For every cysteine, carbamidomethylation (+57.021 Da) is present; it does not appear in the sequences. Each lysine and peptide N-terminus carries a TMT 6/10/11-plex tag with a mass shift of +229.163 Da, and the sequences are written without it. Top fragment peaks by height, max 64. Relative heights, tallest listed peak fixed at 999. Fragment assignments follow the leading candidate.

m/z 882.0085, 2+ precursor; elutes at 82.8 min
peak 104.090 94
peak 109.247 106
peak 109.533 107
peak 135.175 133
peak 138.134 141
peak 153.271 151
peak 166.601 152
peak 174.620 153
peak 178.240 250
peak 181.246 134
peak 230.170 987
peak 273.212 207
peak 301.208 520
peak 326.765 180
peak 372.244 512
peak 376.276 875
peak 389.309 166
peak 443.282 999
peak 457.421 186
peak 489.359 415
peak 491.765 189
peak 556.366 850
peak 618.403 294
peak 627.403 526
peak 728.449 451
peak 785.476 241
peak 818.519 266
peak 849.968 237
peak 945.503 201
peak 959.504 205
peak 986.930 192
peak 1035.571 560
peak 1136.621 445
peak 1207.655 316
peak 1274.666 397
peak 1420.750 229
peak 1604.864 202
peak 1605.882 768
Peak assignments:
376.276: y(1)+ +K
489.359: y(2)+ +I
618.403: y(3)+ +E
818.519: y(5)+ +TV
1035.571: y(7)+ +GC
1136.621: y(8)+ +T
1207.655: y(9)+ +A
301.208: b(1)+ +A
372.244: b(2)+ +A
443.282: b(3)+ +A
556.366: b(4)+ +L
627.403: b(5)+ +A
728.449: b(6)+ +T
785.476: b(7)+ +G
945.503: b(8)+ +C
1274.666: b(11)+ +TVE
273.212: a(1)+
230.170: cleaved tag
Top candidate: AAALATGCTVEIK 99%
Chemical formula: C71[13C]8H137N17[15N]2O23S
Monoisotopic mass: 1762.0065 Da
Precursor mass error: -2.3 ppm
Bond coverage: 11 of 12
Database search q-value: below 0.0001
From protein: Xaa-Arg dipeptidase (PM20D2, A0ABI7XM68)
Species: Felis catus

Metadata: Material from Felis catus was analysed. Experimental condition: material: kidney medulla. Enzyme used for proteolysis: trypsin. Run on Orbitrap Fusion Lumos.